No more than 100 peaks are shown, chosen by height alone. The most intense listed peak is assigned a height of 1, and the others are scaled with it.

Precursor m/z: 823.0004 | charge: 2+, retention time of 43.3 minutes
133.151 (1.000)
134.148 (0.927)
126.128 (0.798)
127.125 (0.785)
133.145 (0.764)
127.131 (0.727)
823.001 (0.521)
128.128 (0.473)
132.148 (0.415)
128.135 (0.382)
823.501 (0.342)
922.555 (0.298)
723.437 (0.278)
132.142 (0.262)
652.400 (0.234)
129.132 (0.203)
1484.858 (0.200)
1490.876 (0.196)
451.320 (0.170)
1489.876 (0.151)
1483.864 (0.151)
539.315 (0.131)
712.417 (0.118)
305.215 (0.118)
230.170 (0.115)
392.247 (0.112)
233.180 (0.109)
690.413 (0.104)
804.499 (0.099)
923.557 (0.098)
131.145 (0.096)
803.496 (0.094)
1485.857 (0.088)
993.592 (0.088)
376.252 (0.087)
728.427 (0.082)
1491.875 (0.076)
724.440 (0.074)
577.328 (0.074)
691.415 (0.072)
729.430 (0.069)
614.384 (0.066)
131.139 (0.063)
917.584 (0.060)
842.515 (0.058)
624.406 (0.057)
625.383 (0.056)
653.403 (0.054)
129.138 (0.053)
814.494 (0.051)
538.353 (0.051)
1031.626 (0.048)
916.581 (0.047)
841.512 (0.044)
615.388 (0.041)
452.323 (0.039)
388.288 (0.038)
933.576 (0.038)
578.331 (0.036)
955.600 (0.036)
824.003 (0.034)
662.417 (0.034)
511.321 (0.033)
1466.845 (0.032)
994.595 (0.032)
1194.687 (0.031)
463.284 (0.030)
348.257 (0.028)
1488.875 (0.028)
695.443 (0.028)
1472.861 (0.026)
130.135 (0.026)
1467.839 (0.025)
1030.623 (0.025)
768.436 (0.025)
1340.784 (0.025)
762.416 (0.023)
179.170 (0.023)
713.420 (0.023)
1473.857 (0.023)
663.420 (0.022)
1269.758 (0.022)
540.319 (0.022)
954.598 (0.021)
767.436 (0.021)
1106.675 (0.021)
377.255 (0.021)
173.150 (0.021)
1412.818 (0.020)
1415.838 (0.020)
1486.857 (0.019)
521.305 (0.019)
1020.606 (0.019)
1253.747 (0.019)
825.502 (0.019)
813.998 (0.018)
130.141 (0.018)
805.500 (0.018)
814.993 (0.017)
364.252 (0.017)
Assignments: 126.128 (reporter); 127.125 (reporter); 127.131 (reporter); 128.128 (reporter); 128.135 (reporter); 129.132 (reporter); 129.138 (reporter); 130.135 (reporter); 130.141 (reporter); 131.139 (reporter); 131.145 (reporter); 132.142 (reporter); 132.148 (reporter); 133.145 (reporter); 133.151 (reporter); 134.148 (reporter); 305.215 (intact tag); 364.252 (a1); 392.247 (b1); 451.320 (y1); 452.323 (y1 iso1); 511.321 (a2); 521.305 (b2-H2O); 538.353 (y2); 539.315 (b2); 540.319 (b2 iso1); 624.406 (a3); 625.383 (y3); 652.400 (b3); 653.403 (b3 iso1); 695.443 (a4); 712.417 (y4); 713.420 (y4 iso1); 723.437 (b4); 724.440 (b4 iso1); 813.998 (p-H2O^2+); 823.001 (p^2+); 823.501 (p^2+ iso1); 824.003 (p^2+ iso2); 825.502 (y5); 922.555 (y6); 923.557 (y6 iso1); 933.576 (b6); 993.592 (y7); 994.595 (y7 iso1); 1020.606 (b7); 1106.675 (y8); 1253.747 (y9)
Proposed peptides:
1) (tmtpro)-SFLAPISSSK(tmtpro) (90%)
Molecular formula: C63[13C]14H127N13[15N]4O21
Calculated mass: 1643.9744 Da
Error: +7.2 ppm
Share of listed intensity explained: 78%
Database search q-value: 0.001
Taxon: Homo sapiens
Measured neutral mass: 1643.986 Da

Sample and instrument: The sample material stems from Homo sapiens. Experimental condition: material: cells; health: childhood B cell precursor acute lymphoblastic leukemia; extract: soluble protein after heat treatment; fraction: 56. Digestion enzyme: trypsin. Instrument used: Q Exactive HF. Fragmentation used: HCD.